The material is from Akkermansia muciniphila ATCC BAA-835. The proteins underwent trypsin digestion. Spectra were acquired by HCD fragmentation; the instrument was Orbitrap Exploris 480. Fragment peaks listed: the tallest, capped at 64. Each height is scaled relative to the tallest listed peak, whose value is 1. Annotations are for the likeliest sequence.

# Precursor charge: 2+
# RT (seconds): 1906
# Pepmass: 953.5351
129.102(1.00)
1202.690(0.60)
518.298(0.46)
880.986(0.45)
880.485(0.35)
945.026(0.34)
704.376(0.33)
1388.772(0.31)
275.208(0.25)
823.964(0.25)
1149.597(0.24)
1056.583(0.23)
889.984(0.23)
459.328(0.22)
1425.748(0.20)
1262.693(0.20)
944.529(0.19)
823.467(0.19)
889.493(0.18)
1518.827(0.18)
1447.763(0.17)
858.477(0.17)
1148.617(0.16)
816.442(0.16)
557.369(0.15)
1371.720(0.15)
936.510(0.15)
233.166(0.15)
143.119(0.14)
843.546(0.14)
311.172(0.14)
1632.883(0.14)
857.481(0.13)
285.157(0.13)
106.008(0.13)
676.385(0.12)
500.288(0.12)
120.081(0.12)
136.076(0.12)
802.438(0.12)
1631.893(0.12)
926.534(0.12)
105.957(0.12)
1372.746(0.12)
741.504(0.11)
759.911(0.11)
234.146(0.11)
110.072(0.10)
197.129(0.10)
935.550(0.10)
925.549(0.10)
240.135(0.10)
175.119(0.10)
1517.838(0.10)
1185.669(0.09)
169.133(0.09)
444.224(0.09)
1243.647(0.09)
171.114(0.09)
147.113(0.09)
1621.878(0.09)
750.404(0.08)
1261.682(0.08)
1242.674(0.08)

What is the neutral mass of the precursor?
The calculation (m/z − 1.00728) × 2 returns 1905.056 Da.

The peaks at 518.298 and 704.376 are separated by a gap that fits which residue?
Gap 186.078: tryptophan (W), residue mass 186.079.

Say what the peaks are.
147.113 (y1 +K), 275.208 (y2 +K), 459.328 (y4 +AL), 843.546 (y7 +RLD), 1202.690 (y10 +PFD), 1388.772 (y11 +W), 1517.838 (y12 +E), 823.467 (y13^2+ +K), 518.298 (b4), 704.376 (b5 +W), 1447.763 (b11), 816.442 (b13^2+ +AL), 880.485 (b14^2+ +K), 129.102 (y1-H2O), 1185.669 (y10-NH3), 1371.720 (y11-NH3), 750.404 (y12-H2O^2+), 500.288 (b4-H2O), 233.166 (a2), 676.385 (a5), 944.529 (p-H2O^2+), 945.026 (p-NH3^2+), 444.224 (internal KEW), 120.081 (Imm-F), 823.964 (y13^2+ iso1), 880.986 (b14^2+ iso1)

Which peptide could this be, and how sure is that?
FLKEWPFDRLDALKK
Probability correct: 99%
Competing matches: none

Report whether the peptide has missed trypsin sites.
3 left uncut: after K3, R9 and K14.

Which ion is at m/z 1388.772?
What appears at m/z 1388.772 is y11, namely the last 11 residues (WPFDRLDALKK), charge 1+.

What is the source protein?
Methylmalonyl-CoA carboxytransferase (Amuc_2034, B2UP73), residues 57 to 71.

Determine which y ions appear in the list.
y1, y2, y4, y7, y10, y11, y12 and y13.